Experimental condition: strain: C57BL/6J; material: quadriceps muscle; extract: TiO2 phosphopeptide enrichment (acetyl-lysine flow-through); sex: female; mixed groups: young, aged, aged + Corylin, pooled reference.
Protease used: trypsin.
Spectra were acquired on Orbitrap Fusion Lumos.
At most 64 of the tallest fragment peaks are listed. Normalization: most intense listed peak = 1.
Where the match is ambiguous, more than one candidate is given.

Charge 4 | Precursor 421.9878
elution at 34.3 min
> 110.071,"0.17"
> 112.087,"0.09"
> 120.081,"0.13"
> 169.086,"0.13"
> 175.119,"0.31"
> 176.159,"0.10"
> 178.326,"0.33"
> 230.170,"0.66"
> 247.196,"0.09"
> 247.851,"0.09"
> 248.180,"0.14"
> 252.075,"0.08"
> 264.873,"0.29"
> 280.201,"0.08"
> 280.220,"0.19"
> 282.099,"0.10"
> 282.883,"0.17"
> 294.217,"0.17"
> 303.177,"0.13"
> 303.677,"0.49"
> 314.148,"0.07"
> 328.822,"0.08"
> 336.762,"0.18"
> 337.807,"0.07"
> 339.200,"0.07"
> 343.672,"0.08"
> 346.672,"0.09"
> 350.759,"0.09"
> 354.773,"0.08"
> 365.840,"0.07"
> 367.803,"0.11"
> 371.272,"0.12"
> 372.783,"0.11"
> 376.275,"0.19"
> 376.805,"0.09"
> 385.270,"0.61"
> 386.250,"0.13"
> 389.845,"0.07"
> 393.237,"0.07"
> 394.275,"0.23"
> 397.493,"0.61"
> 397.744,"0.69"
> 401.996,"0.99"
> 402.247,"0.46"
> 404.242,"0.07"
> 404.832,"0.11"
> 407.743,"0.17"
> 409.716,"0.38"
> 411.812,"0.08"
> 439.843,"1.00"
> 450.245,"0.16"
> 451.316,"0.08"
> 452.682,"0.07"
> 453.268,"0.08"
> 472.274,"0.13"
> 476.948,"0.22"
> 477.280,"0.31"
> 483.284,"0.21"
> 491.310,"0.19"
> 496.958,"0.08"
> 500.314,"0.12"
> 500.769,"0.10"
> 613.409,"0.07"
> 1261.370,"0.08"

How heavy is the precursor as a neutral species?
1683.922 Da. Working: subtract the proton mass 1.00728 from the m/z, then multiply by 4.

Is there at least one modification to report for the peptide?
The answer is yes: a TMT 6/10/11-plex tag on the N-terminus, a TMT 6/10/11-plex tag on K1 and phosphorylation on S3.

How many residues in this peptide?
9 residues long.

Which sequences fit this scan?
(tmt)-K(tmt)IS(ph)PDRFQR - near certain

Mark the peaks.
112.087 = immonium R-NH3 | 120.081 = immonium F | 175.119 = y1 | 230.170 = intact tag | 294.217 = b1²⁺ | 303.177 = y2 | 303.677 = y4²⁺ | 350.759 = b2²⁺ | 385.270 = b3-H3PO4²⁺ | 397.493 = prec-H3PO4⁴⁺ | 397.744 = prec-H3PO4⁴⁺ isotope | 409.716 = y6²⁺ | 450.245 = y3 | 491.310 = b5-H3PO4²⁺ | 500.769 = y8-H3PO4²⁺

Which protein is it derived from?
Alpha-protein kinase 3 (Alpk3, Q924C5), residues 216 to 224.